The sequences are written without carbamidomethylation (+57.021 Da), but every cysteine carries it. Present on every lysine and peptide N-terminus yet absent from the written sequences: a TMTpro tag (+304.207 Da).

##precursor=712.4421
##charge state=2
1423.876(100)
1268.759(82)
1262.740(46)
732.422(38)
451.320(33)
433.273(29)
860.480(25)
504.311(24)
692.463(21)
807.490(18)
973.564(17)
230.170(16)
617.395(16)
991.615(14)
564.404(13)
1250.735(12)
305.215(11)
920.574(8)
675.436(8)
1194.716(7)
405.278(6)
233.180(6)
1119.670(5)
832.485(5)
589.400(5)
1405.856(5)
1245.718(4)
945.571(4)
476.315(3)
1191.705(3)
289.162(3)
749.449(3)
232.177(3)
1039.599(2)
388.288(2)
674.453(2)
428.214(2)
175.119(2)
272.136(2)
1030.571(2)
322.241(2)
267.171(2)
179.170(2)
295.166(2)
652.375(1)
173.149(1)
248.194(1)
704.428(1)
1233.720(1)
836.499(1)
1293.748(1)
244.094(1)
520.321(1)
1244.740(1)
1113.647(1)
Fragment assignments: y1 +K at 451.320, y2 +I at 564.404, y3 +Q at 692.463, y4 +D at 807.490, y5 +I at 920.574, y6 +A at 991.615, b1 +Q at 433.273, b2 +A at 504.311, b3 +I at 617.395, b4 +D at 732.422, b5 +Q at 860.480, b6 +I at 973.564, y3-H2O at 674.453, y3-NH3 at 675.436, a1 at 405.278, a2 at 476.315, a3 at 589.400, a4 at 704.428, a5 at 832.485, a6 at 945.571, p at 1423.876, internal DQ at 244.094, internal AIDQ at 428.214, tag ion at 305.215
Ranked matches:
- QAIDQIK (confidence 99%)
Monoisotopic mass: 1422.8692 Da; Precursor mass error: +0.3 ppm; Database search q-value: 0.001; Source protein: Alpha-1,4 glucan phosphorylase (PYGL, A0A9F2R5Y2); Residues: 741-747; Species: Python bivittatus; Observed mass: 1422.870 Da; Order not shown by the fragments: none

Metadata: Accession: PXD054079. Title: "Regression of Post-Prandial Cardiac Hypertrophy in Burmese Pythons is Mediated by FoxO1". Sample source (organism): Python bivittatus. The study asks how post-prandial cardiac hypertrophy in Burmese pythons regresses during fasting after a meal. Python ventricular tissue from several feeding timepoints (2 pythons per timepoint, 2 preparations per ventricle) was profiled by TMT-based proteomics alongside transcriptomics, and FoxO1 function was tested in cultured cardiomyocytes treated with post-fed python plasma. Sample conditions: material: heart ventricle tissue; mixed: pooled feeding timepoints (TMT multiplex). Protease: trypsin. Acquired on Q Exactive HF-X. Fragment m/z values are singly charged equivalents where a charge could be assigned, and as recorded otherwise.